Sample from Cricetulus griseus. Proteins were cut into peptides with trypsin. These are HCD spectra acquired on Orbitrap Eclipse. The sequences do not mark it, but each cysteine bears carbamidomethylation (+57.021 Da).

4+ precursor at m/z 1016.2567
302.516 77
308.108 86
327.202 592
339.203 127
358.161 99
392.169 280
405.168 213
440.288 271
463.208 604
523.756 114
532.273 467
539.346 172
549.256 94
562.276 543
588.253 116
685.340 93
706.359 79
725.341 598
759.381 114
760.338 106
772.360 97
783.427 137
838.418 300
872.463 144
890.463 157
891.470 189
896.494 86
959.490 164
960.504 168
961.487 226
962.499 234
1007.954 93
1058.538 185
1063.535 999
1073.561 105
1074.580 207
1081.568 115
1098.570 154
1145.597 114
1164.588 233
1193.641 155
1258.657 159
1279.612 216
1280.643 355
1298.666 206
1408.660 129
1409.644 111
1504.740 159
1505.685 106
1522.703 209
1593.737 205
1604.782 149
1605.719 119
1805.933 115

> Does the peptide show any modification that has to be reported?
No reportable modification.

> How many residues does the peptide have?
It has 36 residues.

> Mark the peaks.
308.11: int. FC
327.20: b3
339.20: int. PQL
358.16: int. DEL
392.17: y3
440.29: b4
463.21: y4
523.76: y9-NH3++
532.27: y9++
562.28: y5
725.34: y6
759.38: int. PILFCQ
783.43: b7
838.42: y7
1063.54: y9
1098.57: b10
1164.59: y10
1193.64: b11-H2O
1279.61: y11
1298.67: b12
1408.66: y12
1505.69: y13-NH3
1522.70: y13
1593.74: y14

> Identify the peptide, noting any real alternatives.
NLVLVDELDSLSPILFCQIADLANEDTPQLYVACGR (very strong, 99%)

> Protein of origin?
Splicing factor 3B subunit 3 (Sf3b3, G3HAF4), residues 394 to 429.